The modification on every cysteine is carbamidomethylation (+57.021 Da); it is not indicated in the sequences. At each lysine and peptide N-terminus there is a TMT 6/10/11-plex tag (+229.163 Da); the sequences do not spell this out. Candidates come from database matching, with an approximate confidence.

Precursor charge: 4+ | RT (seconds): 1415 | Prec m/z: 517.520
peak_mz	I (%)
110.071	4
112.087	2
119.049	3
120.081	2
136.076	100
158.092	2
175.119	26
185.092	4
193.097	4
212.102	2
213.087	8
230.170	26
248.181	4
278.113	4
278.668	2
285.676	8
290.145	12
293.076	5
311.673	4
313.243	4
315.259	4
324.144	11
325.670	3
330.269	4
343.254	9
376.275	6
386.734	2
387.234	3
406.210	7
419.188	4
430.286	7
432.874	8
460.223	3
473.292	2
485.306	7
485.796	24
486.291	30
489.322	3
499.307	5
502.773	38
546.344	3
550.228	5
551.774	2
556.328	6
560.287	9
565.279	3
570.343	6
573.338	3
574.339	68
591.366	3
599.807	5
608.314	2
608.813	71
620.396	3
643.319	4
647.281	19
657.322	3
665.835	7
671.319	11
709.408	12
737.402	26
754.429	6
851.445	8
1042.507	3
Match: ISSGYNPDKPMEDR
Certainty: almost certain, 99%
Elemental formula: C83[13C]8H145N21[15N]2O29S
Monoisotopic mass: 2066.0508 Da
Explained intensity: 76%
Bond coverage: 12 of 13
Precursor neutral mass: 2066.051 Da
Peptide ends: one end was not made by the enzyme
Fragment assignments: {"112.087": "imm R-NH3", "136.076": "imm Y", "158.092": "y1-NH3", "175.119": "y1", "185.092": "internal-PD-CO", "212.102": "internal-NP", "213.087": "internal-PD", "230.170": "intact tag", "278.113": "internal-YN", "290.145": "y2", "315.259": "a1", "324.144": "y5(2+)", "343.254": "b1", "406.210": "y8(3+)", "419.188": "y3", "430.286": "b2", "473.292": "internal-DK", "489.322": "a3", "499.307": "b3-H2O", "502.773": "y6(2+)", "546.344": "a4", "550.228": "y4", "551.774": "y7-NH3(2+)", "556.328": "b4-H2O", "560.287": "y7(2+)", "570.343": "internal-PDK", "574.339": "b4", "599.807": "y8-H2O(2+)", "608.813": "y8(2+)", "647.281": "y5", "657.322": "y9-NH3(2+)", "665.835": "y9(2+)", "709.408": "a5", "737.402": "b5", "851.445": "b6"}

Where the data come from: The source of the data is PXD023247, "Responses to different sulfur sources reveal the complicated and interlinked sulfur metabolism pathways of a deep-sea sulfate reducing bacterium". In terms of species, the sample is from Oceanidesulfovibrio marinus. The sample was digested using trypsin. The spectra come from Q Exactive Plus, and fragmentation was by HCD.